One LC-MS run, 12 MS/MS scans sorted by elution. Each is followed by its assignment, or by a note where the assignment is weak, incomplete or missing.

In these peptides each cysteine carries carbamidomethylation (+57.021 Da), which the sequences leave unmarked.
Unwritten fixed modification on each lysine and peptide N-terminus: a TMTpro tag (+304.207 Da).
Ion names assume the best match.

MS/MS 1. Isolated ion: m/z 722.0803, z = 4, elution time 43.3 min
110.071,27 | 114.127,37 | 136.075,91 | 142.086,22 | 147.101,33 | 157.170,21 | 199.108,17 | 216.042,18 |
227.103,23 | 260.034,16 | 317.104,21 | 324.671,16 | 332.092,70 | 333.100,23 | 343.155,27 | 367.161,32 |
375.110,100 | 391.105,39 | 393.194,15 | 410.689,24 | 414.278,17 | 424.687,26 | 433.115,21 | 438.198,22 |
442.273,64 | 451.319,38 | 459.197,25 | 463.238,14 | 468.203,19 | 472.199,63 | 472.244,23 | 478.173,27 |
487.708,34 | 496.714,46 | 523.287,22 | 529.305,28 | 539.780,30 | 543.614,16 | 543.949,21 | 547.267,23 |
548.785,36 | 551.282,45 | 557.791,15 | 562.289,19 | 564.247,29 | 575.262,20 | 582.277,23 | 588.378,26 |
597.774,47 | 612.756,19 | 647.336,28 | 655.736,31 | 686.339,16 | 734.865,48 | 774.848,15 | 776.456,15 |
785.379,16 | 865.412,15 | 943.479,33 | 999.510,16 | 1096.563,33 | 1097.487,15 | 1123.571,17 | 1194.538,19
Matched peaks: 110.07 (immonium H) | 136.08 (immonium Y) | 216.04 (immonium Y(ph)) | 343.16 (b2(2+)) | 414.28 (a1) | 424.69 (b3(2+)) | 442.27 (b1) | 451.32 (y1) | 459.20 (b4-H2O(2+)) | 468.20 (b4(2+)) | 487.71 (b5-H2O(2+)) | 496.71 (b5(2+)) | 588.38 (y2) | 612.76 (b7-H2O(2+)) | 686.34 (y9(2+)) | 734.87 (y10(2+)) | 776.46 (y4) | 865.41 (y13(2+))
First choice: HY[Phospho]YSGYSSSPEYSSESTHK picked at isotope +1
Reliability: weak
Also possible: HYY[Phospho]SGYSSSPEYSSESTHK picked at isotope +1, very weak
Source protein: Protein phosphatase 1 regulatory subunit 29 (ELFN2, Q5R3F8)
Location: 750-768

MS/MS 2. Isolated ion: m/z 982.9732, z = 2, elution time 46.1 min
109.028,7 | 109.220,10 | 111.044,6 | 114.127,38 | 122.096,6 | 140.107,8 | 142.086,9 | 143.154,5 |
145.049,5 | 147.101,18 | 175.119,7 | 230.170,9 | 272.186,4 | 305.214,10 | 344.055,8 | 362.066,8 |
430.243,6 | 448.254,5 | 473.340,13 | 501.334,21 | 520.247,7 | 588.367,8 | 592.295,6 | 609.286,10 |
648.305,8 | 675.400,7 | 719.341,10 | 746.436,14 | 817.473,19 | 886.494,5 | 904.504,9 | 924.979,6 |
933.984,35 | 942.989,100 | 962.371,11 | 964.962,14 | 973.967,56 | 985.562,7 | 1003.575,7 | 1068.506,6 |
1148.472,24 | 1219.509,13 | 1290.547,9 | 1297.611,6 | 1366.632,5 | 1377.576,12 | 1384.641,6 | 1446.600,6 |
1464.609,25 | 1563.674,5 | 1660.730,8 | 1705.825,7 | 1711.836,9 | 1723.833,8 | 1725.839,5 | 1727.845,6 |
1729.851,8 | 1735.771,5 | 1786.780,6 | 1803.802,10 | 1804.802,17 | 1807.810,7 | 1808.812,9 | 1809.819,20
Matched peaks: 175.12 (y1) | 305.21 (cleaved tag) | 473.34 (a2) | 501.33 (b2) | 520.25 (y6) | 588.37 (b3) | 648.31 (y8) | 675.40 (b4) | 719.34 (y9) | 746.44 (b5) | 817.47 (b6) | 886.49 (b7-H2O) | 904.50 (b7) | 933.98 (prec-H3PO4(2+)) | 962.37 (y10) | 973.97 (prec-H2O(2+)) | 985.56 (b8-H2O) | 1003.58 (b8) | 1148.47 (y12) | 1219.51 (y13) | 1290.55 (y14) | 1377.58 (y15) | 1446.60 (y16-H2O) | 1464.61 (y16) | 1563.67 (y17)
First choice: PVSSAASVY[Phospho]AGAGGSGSR
Reliability: very strong
Chemical formula: C73[13C]7H131N22[15N]2O31P
Calculated monoisotopic mass: 1963.9325 Da
Share of listed intensity explained: 44%
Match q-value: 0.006
Source protein: Keratin, type I cytoskeletal 18 (KRT18, P05783)
Location: 28-45
Order taken from the database: G11-A12, G13-S17

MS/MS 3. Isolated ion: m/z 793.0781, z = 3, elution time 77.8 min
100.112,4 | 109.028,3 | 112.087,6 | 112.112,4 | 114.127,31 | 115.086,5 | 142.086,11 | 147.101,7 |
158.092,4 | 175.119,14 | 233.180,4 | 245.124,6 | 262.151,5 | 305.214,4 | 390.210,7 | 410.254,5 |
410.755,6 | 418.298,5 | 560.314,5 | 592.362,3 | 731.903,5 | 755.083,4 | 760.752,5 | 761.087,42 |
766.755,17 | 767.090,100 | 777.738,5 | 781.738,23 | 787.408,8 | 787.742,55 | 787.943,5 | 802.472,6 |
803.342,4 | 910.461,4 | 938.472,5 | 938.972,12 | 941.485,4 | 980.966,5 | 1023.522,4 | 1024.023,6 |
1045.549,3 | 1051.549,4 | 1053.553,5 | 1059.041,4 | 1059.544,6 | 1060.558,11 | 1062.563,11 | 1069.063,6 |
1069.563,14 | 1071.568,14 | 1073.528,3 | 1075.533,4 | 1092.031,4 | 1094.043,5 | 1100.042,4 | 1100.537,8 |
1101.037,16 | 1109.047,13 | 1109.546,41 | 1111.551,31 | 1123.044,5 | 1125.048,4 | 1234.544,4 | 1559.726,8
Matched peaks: 112.09 (immonium R-NH3) | 158.09 (y1-NH3) | 175.12 (y1) | 245.12 (y2-NH3) | 262.15 (y2) | 305.21 (cleaved tag) | 390.21 (y4) | 410.25 (b5(2+)) | 418.30 (b1) | 560.31 (y6) | 592.36 (b3) | 787.41 (prec-NH3(3+)) | 787.94 (b14(2+)) | 802.47 (b5-NH3) | 803.34 (y7) | 1234.54 (y12)
First choice: LSSARPGGLGSSSLY[Phospho]GLGASR
Reliability: strong
Chemical formula: C92[13C]7H167N28[15N]2O35P
Calculated monoisotopic mass: 2376.2123 Da
Share of listed intensity explained: 13%
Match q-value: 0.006
Source protein: Keratin, type II cytoskeletal 7 (KRT7, P08729)
Location: 26-46
Order taken from the database: A4-R5, P6-L9, G10-L14, G16-L17, G18-A19

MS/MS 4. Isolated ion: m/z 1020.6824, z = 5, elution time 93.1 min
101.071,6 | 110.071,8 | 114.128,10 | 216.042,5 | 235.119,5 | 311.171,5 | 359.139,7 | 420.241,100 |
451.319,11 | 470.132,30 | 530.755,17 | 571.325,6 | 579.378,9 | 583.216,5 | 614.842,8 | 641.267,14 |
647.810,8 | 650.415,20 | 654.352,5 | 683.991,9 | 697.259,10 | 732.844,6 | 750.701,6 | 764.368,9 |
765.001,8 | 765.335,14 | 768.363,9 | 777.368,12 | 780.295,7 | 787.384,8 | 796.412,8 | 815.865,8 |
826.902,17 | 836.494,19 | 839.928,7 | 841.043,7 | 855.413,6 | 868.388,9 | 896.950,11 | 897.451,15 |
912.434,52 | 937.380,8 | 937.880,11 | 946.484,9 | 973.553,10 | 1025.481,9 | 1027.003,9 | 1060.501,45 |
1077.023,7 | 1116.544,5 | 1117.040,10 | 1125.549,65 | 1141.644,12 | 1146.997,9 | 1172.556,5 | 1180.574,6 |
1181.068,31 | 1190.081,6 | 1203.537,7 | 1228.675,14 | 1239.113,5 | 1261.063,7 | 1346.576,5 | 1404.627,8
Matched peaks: 101.07 (immonium Q) | 110.07 (immonium H) | 216.04 (immonium Y(ph)) | 235.12 (internal PH) | 359.14 (internal PTC) | 420.24 (b1) | 451.32 (y1) | 470.13 (internal PEY[Phospho]) | 530.76 (b6(2+)) | 571.33 (y7(2+)) | 579.38 (y2) | 583.22 (internal PEY[Phospho]L) | 614.84 (y8(2+)) | 641.27 (internal PHYQD) | 647.81 (b8(2+)) | 650.42 (y3) | 654.35 (b3) | 683.99 (b16(3+)) | 697.26 (internal PEY[Phospho]LN) | 732.84 (b10-H2O(2+)) | 750.70 (y17(3+)) | 765.00 (b17(3+)) | 765.34 (b17(3+) M+1) | 768.36 (b11-H2O(2+)) | 777.37 (b11(2+)) | 796.41 (y11(2+)) | 826.90 (b12(2+)) | 836.49 (y4) | 839.93 (y12(2+)) | 855.41 (b13(2+)) | 896.95 (y13(2+)) | 897.45 (y13(2+) M+1) | 912.43 (b14(2+)) | 946.48 (y14(2+)) | 973.55 (y5) | 1025.48 (b16(2+)) | 1060.50 (b6) | 1077.02 (y16(2+)) | 1116.54 (y17-H2O(2+)) | 1117.04 (y17-NH3(2+)) | 1125.55 (y17(2+)) | 1141.64 (y7) | 1147.00 (b17(2+)) | 1180.57 (y18-H2O(2+)) | 1181.07 (y18-NH3(2+)) | 1203.54 (b18(2+)) | 1228.68 (y8) | 1239.11 (y19(2+))
First choice: DPHYQDPHSTAVGNPEY[Phospho]LNTVQPTCVNSTFDSPAHWAQK picked at isotope +2
Reliability: strong
Chemical formula: C209[13C]14H329N56[15N]4O73PS
Calculated monoisotopic mass: 5096.3686 Da
Share of listed intensity explained: 86%
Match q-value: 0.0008
Source protein: Epidermal growth factor receptor (EGFR, P00533)
Location: 1122-1160
Order taken from the database: P2-H3, Y4-D6, P7-H8, S9-A11, P15-E16, N19-T20, V21-Q22, T24-C25, T29-D31, P33-A34

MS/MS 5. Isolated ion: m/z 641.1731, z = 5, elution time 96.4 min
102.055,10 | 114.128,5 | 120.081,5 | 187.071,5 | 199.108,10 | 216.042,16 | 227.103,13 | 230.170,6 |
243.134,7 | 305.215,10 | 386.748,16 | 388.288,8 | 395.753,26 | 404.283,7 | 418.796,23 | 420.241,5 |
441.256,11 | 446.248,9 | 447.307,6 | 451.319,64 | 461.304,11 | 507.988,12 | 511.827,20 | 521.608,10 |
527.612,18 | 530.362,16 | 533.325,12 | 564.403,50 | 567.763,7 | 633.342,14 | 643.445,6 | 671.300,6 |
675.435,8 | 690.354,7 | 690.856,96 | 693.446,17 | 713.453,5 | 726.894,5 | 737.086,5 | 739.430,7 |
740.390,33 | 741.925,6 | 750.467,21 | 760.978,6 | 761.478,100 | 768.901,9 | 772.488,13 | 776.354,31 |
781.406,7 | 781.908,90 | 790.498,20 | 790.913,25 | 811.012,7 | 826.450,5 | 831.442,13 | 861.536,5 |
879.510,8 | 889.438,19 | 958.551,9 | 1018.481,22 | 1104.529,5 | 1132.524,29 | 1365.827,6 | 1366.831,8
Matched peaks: 102.06 (immonium E) | 187.07 (internal GE) | 216.04 (immonium Y(ph)) | 243.13 (internal LE) | 305.22 (cleaved tag) | 404.28 (b1) | 418.80 (b2(2+)) | 447.31 (b3(2+)) | 451.32 (y1) | 507.99 (y8(3+)) | 511.83 (b4(2+)) | 530.36 (internal PK) | 564.40 (y2) | 633.34 (b5(2+)) | 643.45 (internal PKL) | 675.44 (y3-H2O) | 690.86 (b6(2+)) | 693.45 (y3) | 737.09 (b11(3+)) | 740.39 (b7(2+)) | 750.47 (y4) | 761.48 (y8(2+)) | 772.49 (internal PKLE) | 781.91 (b8-H2O(2+)) | 790.91 (b8(2+)) | 811.01 (y9(2+)) | 831.44 (b9-H2O(2+)) | 861.54 (y10(2+)) | 879.51 (y5) | 958.55 (internal PKLEGE)
First choice: VKGEY[Phospho]DVTVPKLEGELK picked at isotope +1
Reliability: very strong
Chemical formula: C118[13C]28H243N24[15N]8O43P
Calculated monoisotopic mass: 3199.8252 Da
Share of listed intensity explained: 66%
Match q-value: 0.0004
Source protein: Neuroblast differentiation-associated protein AHNAK (AHNAK, Q09666)
Location: 711-727
Order taken from the database: P10-K11

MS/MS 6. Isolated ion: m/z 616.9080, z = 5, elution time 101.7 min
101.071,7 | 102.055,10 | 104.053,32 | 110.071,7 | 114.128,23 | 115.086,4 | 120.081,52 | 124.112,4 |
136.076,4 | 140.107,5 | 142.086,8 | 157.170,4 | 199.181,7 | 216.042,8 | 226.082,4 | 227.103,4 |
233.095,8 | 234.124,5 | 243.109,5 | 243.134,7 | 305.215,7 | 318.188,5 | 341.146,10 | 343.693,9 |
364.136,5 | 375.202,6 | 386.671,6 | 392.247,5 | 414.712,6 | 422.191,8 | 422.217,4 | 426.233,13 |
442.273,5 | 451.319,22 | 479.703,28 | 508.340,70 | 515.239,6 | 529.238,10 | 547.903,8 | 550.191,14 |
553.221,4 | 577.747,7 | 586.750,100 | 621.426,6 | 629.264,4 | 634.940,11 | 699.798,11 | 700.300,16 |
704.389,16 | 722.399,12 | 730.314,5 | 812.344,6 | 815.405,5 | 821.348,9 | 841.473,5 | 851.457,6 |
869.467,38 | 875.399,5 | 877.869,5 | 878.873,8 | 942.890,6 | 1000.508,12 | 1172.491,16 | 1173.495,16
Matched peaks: 101.07 (immonium Q) | 102.06 (immonium E) | 110.07 (immonium H) | 120.08 (immonium F) | 136.08 (immonium Y) | 216.04 (immonium Y(ph)) | 227.10 (internal PE) | 243.11 (internal NQ) | 243.13 (internal LE) | 305.22 (cleaved tag) | 341.15 (internal PEN) | 375.20 (internal NFL) | 386.67 (b3(2+)) | 392.25 (b1) | 422.19 (b4(2+)) | 451.32 (y1) | 479.70 (b5(2+)) | 508.34 (y2) | 529.24 (b6(2+)) | 577.75 (b7-H2O(2+)) | 586.75 (b7(2+)) | 621.43 (y3) | 699.80 (b9(2+)) | 700.30 (b9(2+) M+1) | 730.31 (internal PENQNF) | 877.87 (b12(2+)) | 942.89 (b13-NH3(2+)) | 1172.49 (b7) | 1173.50 (b7 M+1)
First choice: SHY[Phospho]ADVDPENQNFLLESNLGK picked at isotope +2
Reliability: very strong
Chemical formula: C120[13C]14H207N30[15N]4O46P
Calculated monoisotopic mass: 3077.4992 Da
Share of listed intensity explained: 59%
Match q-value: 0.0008
Source protein: Sodium-coupled neutral amino acid symporter 2 (SLC38A2, Q96QD8)
Location: 39-59
Order taken from the database: H2-Y3, P8-E9, N10-N12, F13-N18

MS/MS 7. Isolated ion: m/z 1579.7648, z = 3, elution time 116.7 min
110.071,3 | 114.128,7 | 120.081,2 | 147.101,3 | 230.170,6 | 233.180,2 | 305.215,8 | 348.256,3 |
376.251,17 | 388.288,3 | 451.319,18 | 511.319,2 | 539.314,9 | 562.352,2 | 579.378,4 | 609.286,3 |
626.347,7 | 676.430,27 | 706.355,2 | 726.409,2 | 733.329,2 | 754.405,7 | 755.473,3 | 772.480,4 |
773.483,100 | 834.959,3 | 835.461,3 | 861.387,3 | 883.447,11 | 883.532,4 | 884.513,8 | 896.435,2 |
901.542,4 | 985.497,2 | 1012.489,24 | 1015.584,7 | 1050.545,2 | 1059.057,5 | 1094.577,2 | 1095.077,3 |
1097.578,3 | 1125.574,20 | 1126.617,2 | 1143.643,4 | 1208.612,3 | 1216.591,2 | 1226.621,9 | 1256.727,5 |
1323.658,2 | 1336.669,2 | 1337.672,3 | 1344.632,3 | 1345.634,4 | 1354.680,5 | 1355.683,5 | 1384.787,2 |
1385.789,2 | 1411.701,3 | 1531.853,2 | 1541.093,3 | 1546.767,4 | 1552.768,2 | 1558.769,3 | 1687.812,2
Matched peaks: 120.08 (immonium F) | 305.22 (cleaved tag) | 451.32 (y1) | 562.35 (y2-NH3) | 579.38 (y2) | 676.43 (y3) | 755.47 (y4-H2O) | 773.48 (y4) | 884.51 (y6-NH3) | 901.54 (y6) | 1546.77 (prec-H3PO4(3+))
First choice: FLSTY[Phospho]DGAETLCLEDIYTENVLEVWADVGM[Oxidation]AGPPQK picked at isotope +1
Reliability: weak
Also possible: FLSTYDGAETLCLEDIY[Phospho]TENVLEVWADVGM[Oxidation]AGPPQK picked at isotope +1, very weak

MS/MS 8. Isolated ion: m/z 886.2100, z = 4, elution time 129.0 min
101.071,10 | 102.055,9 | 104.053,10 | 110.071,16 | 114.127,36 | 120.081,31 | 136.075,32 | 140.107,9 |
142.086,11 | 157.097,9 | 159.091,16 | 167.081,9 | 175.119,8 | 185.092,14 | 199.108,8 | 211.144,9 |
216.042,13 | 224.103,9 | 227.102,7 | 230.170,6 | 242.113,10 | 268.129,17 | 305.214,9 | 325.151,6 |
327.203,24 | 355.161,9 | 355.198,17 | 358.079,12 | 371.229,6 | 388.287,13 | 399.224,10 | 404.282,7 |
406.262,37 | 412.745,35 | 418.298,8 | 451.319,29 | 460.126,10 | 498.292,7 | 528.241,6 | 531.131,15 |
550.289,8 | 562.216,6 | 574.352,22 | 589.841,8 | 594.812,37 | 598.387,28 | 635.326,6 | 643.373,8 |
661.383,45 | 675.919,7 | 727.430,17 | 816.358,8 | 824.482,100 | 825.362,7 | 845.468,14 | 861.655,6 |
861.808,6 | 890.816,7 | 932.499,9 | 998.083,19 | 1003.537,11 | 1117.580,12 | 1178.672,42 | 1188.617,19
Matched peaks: 102.06 (immonium E) | 120.08 (immonium F) | 136.08 (immonium Y) | 157.10 (internal SP-CO) | 167.08 (internal SP-H2O) | 185.09 (internal SP) | 199.11 (internal PE-CO) | 211.14 (internal LP) | 216.04 (immonium Y(ph)) | 224.10 (internal PSG-H2O) | 227.10 (internal PE) | 242.11 (internal PSG) | 305.21 (cleaved tag) | 355.20 (internal PSGL) | 399.22 (internal PSTL) | 406.26 (b1) | 412.75 (y4(2+)) | 451.32 (y1) | 498.29 (internal PSTLV) | 528.24 (internal PSSANA) | 574.35 (b3) | 589.84 (y8(2+)) | 598.39 (y2) | 643.37 (b4-H2O) | 661.38 (b4) | 727.43 (y3) | 824.48 (y4) | 845.47 (b6) | 932.50 (b7) | 1003.54 (b8) | 1117.58 (b9) | 1178.67 (y8) | 1188.62 (b10)
First choice: TPASPSSANAFY[Phospho]SLSPSTLVPSGLPEFK picked at isotope +1
Reliability: weak
Also possible: TPASPSSANAFYSLS[Phospho]PSTLVPSGLPEFK picked at isotope +1, very weak; TPASPSSANAFYS[Phospho]LSPSTLVPSGLPEFK picked at isotope +1, very weak

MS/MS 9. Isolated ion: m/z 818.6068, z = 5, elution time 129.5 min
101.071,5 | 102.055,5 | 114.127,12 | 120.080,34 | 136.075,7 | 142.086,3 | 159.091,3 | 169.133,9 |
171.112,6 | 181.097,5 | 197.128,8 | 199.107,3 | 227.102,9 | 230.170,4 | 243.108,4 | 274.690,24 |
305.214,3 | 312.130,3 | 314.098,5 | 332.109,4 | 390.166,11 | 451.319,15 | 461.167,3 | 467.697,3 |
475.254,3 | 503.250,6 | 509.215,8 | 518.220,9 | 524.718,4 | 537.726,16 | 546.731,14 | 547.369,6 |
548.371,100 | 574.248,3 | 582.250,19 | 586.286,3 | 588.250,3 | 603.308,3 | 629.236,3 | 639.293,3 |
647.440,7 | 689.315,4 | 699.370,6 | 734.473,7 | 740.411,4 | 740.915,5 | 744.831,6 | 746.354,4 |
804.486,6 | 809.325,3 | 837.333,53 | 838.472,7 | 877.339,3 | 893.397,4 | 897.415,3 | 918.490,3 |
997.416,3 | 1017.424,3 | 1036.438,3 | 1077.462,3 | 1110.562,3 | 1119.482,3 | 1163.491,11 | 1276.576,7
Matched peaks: 101.07 (immonium Q) | 102.06 (immonium E) | 120.08 (immonium F) | 136.08 (immonium Y) | 169.13 (internal PV-CO) | 171.11 (internal PT-CO) | 181.10 (internal PT-H2O) | 197.13 (internal PV) | 199.11 (internal PT) | 227.10 (internal PE) | 243.11 (internal NQ) | 274.69 (y2(2+)) | 305.21 (cleaved tag) | 314.10 (internal EDS-H2O) | 332.11 (internal EDS) | 390.17 (internal PEY) | 451.32 (y1) | 503.25 (internal PEYI) | 548.37 (y2) | 586.29 (internal PVPEY) | 647.44 (y3) | 699.37 (internal PVPEYI) | 734.47 (y4) | 837.33 (b4) | 1017.42 (b6-H2O) | 1163.49 (b8) | 1276.58 (b9)
First choice: Y[Phospho]SSDPTGALTEDSIDDTFLPVPEYINQSVPK picked at isotope +2
Reliability: weak
Also possible: Y[Phospho]SSDPTGALTEDSIDDTFLPVPEYIN[Deamidated]QSVPK picked at isotope +1, very weak

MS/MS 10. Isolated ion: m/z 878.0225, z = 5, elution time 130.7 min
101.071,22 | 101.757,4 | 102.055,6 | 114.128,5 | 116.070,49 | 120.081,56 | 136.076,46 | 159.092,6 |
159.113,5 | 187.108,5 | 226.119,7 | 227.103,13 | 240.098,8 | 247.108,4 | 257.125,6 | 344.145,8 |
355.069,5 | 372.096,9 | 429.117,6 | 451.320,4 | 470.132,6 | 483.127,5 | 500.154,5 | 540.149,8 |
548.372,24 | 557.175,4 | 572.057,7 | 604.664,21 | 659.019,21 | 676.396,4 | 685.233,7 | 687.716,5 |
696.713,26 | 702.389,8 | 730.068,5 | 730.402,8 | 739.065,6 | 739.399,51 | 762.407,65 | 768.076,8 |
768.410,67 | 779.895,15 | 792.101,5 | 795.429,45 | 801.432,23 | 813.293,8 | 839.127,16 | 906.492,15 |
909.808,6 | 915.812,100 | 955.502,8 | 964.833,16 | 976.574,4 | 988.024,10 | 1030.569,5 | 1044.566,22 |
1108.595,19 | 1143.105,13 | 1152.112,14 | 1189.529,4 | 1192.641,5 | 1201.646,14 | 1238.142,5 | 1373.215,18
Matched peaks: 101.07 (immonium Q) | 102.06 (immonium E) | 116.07 (y1) | 120.08 (immonium F) | 136.08 (immonium Y) | 159.11 (internal SV-CO) | 187.11 (internal SV) | 226.12 (y2-H2O) | 227.10 (y2-NH3) | 257.13 (internal QQ) | 344.15 (internal LDD) | 604.66 (b10(3+)) | 659.02 (b11(3+)) | 676.40 (b6(2+)) | 696.71 (b12(3+)) | 739.40 (b13(3+)) | 768.41 (b14(3+)) | 801.43 (b15(3+)) | 839.13 (b16(3+)) | 906.49 (b10(2+)) | 915.81 (b18(3+)) | 964.83 (b19(3+)) | 988.02 (b11(2+)) | 1044.57 (b12(2+)) | 1108.60 (b13(2+)) | 1143.11 (b14-H2O(2+)) | 1152.11 (b14(2+)) | 1192.64 (b15-H2O(2+)) | 1201.65 (b15(2+)) | 1373.22 (b18(2+))
First choice: EKAEERPTFDYLQSVLDDFY[Phospho]TATEGQYQQQP picked at isotope +1
Reliability: weak
Also possible: EKAEERPTFDYLQSVLDDFYTATEGQY[Phospho]QQQP picked at isotope +1, weak
Source protein: Tyrosine-protein kinase Lyn (LYN, P07948)
Location: 482-512

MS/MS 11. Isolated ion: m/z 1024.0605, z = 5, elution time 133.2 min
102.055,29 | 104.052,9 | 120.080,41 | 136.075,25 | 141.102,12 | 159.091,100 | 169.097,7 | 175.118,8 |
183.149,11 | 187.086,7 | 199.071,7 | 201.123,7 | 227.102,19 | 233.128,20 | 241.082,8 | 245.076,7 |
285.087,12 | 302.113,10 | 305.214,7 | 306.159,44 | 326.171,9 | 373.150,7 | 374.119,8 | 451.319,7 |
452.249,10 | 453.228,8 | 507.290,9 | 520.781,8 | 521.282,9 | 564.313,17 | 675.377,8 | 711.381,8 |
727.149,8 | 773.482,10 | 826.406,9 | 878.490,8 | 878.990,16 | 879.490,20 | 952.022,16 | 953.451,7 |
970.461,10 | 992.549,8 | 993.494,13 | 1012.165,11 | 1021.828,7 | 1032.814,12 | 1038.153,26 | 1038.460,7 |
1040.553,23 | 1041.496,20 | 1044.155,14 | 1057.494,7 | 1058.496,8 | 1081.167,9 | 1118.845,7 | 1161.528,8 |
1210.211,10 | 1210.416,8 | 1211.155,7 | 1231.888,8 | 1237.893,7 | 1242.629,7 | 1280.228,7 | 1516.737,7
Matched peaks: 102.06 (immonium E) | 104.05 (immonium M) | 120.08 (immonium F) | 136.08 (immonium Y) | 159.09 (immonium W) | 175.12 (y1) | 305.21 (cleaved tag) | 306.16 (y2) | 374.12 (internal DEE) | 507.29 (b2) | 520.78 (y10(2+)) | 521.28 (y10(2+) M+1) | 564.31 (b3) | 711.38 (b4) | 826.41 (b5) | 878.49 (y14(2+)) | 878.99 (y14(2+) M+1) | 879.49 (y14(2+) M+2) | 952.02 (y15(2+)) | 1040.55 (y10) | 1516.74 (y24(2+))
First choice: MAGFDGS[Phospho]AW[Oxidation]DEEEEEPPDHQYYNDFPGKEPPLGGVVDMR picked at isotope +1
Reliability: weak
Also possible: M[Oxidation]AGFDGSAWDEEEEEPPDHQYY[Phospho]NDFPGKEPPLGGVVDMR picked at isotope +1, very weak; M[Oxidation]AGFDGSAWDEEEEEPPDHQY[Phospho]YNDFPGKEPPLGGVVDMR picked at isotope +1, very weak
Source protein: SHC-transforming protein 1 (SHC1, P29353)
Location: 329-367

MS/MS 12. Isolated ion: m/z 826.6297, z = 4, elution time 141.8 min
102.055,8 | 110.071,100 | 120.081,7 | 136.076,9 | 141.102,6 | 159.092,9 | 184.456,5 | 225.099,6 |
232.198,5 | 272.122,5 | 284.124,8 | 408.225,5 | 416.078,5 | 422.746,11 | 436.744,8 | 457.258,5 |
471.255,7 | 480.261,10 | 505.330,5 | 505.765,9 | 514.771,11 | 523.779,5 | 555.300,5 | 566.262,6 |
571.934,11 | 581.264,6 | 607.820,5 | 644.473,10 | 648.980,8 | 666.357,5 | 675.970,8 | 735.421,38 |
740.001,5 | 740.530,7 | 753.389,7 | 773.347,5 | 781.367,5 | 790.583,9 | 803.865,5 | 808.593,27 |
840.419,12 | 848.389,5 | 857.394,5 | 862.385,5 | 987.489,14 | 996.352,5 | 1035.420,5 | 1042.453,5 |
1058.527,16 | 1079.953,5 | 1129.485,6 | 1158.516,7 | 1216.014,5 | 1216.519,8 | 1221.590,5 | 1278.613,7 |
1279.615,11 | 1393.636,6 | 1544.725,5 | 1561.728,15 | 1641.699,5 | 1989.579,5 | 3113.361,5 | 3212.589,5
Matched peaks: 102.06 (immonium E) | 110.07 (immonium H) | 120.08 (immonium F) | 136.08 (immonium Y) | 225.10 (internal HS) | 284.12 (internal PAD) | 436.74 (b5(2+)) | 471.26 (b6-H2O(2+)) | 480.26 (b6(2+)) | 505.33 (b2) | 514.77 (b7-H2O(2+)) | 523.78 (b7(2+)) | 581.26 (b12(3+)) | 607.82 (b9-H2O(2+)) | 666.36 (y5) | 735.42 (b4) | 753.39 (y6) | 781.37 (y14(2+)) | 840.42 (y7) | 862.39 (b12-H2O(2+)) | 987.49 (y8) | 1058.53 (y9) | 1158.52 (b18(2+)) | 1216.01 (y21(2+)) | 1216.52 (y21(2+) M+1) | 1221.59 (y10) | 1278.61 (y11) | 1279.62 (y11 M+1) | 1393.64 (y12) | 1561.73 (y14)
First choice: LSTEHSSVSEY[Phospho]HPADGYAFSSNIYTR picked at isotope +1
Reliability: moderate
Also possible: LSTEHS[Phospho]SVSEYHPADGYAFSSNIYTR picked at isotope +1, very weak; LSTEHSS[Phospho]VSEYHPADGYAFSSNIYTR picked at isotope +1, very weak; LSTEHSSVS[Phospho]EYHPADGYAFSSNIYTR picked at isotope +1, very weak
Source protein: Epidermal growth factor receptor kinase substrate 8 (EPS8, Q12929)
Location: 475-500

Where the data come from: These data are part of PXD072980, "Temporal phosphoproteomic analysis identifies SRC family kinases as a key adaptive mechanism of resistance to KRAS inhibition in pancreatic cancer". Source species: Homo sapiens. The sample: strain: Panc 04.03; material: pancreatic cancer cells. Proteins were proteolysed with trypsin. MS/MS on Orbitrap Exploris 480, fragmentation by HCD.